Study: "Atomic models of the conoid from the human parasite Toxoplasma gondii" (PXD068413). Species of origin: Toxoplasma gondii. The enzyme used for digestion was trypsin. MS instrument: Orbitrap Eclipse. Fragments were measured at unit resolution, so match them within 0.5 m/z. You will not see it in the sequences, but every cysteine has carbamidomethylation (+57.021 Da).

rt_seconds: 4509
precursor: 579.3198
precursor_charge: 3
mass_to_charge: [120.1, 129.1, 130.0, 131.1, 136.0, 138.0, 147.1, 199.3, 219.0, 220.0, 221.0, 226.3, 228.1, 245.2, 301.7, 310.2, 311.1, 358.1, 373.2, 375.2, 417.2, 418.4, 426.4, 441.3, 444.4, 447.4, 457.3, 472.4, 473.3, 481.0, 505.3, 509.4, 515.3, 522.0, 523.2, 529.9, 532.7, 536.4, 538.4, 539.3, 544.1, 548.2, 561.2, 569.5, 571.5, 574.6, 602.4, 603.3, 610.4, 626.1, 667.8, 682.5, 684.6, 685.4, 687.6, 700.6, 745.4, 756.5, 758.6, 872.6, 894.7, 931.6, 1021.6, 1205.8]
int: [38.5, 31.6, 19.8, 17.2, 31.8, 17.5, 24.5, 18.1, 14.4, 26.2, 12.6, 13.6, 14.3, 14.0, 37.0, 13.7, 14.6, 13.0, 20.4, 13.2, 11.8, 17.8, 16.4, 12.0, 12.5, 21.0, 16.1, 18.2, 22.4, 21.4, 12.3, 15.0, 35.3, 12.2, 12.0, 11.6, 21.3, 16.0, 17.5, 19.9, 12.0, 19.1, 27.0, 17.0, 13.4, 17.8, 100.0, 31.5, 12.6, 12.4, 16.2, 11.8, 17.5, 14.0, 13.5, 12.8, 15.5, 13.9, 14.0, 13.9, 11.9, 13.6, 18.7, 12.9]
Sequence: GTPFKPVMYIPSITGK [0.90]
Modified residues: none; Formula: C82H130N18O21S; Theoretical neutral mass: 1734.9379 Da; Precursor mass error: -0.2 ppm; Share of listed intensity explained: 32%; Bonds covered: 6 of 15; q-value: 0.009; Protein: Zinc finger CDGSH-type domain-containing protein (TGME49_254030, A0A125YQF2); Residues: 51-66; Protein's organism: Toxoplasma gondii
Ions assigned: 120.1 (imm F), 129.1 (y1-H2O), 136.0 (imm Y), 147.1 (y1), 301.7 (y6++), 418.4 (y4), 505.3 (y5 or y9++), 602.4 (y6), 603.3 (y6 isotope), 610.4 (b6-H2O), 667.8 (y12++), 1021.6 (b9), 1205.8 (y11)